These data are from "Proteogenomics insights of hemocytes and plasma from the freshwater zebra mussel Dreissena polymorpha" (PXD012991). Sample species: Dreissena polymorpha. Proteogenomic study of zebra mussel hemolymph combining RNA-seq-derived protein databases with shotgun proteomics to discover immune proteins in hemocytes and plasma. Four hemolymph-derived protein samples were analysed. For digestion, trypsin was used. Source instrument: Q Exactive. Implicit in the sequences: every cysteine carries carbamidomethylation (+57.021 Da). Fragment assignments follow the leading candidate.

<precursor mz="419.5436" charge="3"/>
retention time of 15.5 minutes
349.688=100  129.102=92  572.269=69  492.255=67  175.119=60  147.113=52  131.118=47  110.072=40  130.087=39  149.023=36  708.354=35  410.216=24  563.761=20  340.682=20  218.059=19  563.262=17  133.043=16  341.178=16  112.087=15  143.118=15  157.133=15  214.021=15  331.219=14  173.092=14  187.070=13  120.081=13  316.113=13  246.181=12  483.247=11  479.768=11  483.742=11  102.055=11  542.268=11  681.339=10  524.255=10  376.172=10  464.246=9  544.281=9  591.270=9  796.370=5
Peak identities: [(102.055, "immonium E"), (110.072, "immonium H"), (112.087, "immonium R-NH3"), (133.043, "immonium C(cam)"), (175.119, "y1"), (218.059, "int. CG"), (331.219, "y2"), (340.682, "y5-H2O++"), (341.178, "y5-NH3++"), (349.688, "y5++"), (483.247, "y8-H2O++"), (483.742, "y8-NH3++"), (492.255, "y8++"), (524.255, "int. HTER"), (544.281, "y4-NH3"), (563.262, "y9-H2O++"), (563.761, "y9-NH3++"), (572.269, "y9++"), (681.339, "y5-NH3"), (796.370, "y6-NH3")]
Suggested sequence: LCGIDHTERR, probability 0.99
Molecular formula: C50H85N19O17S | Calculated mass: 1255.6092 Da | Mass error: -0.1 ppm | Bonds covered: 5 of 9 | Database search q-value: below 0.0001 | Species: Dreissena polymorpha